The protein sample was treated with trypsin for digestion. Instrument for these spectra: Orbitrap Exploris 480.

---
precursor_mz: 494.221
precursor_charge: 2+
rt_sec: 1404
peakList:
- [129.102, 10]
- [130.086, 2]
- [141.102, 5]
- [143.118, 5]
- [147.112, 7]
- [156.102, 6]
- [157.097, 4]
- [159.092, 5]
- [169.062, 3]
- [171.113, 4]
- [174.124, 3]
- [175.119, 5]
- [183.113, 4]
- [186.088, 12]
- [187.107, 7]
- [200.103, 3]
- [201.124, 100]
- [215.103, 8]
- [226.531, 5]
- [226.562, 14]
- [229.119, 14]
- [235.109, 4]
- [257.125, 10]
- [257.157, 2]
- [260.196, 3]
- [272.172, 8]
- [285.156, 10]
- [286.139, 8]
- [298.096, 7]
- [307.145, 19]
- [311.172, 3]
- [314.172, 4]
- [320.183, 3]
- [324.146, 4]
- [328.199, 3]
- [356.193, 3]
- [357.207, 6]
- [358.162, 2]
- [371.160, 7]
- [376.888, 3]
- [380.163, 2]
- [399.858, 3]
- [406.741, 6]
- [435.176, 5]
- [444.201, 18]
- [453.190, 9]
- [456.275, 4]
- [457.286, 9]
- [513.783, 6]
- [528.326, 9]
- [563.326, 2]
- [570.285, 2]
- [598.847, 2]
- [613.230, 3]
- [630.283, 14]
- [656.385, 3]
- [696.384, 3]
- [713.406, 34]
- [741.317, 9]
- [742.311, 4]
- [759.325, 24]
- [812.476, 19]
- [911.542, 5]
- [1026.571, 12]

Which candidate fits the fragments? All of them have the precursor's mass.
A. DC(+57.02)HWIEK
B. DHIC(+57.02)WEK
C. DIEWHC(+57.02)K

C
Matches (b and y ions) = 1 for A, 1 for B and 8 for C.

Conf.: 99%
Peak identities:
201.124  a2
759.325  y5
307.145  y2
444.201  y3
229.119  b2
630.283  y4
129.102  y1-H2O
453.190  EWH internal
741.317  y5-H2O
147.112  y1
371.160  y5-H2O^2+
298.096  HC(+57.02) internal
435.176  EWH-H2O internal
159.092  Imm-W
324.146  WH internal
742.311  y5-NH3
358.162  b3
380.163  y5^2+
130.086  y1-NH3
Another precursor seems to contribute: VGQAVDVVGQAGKPR (3+), giving b2 157.097, y1 175.119, y2 272.172, b3 285.156, b4 356.193, y4 457.286, y5 528.326, b6 570.285, y6 656.385, y7 713.406, y8 812.476, y9 911.542, y10 1026.571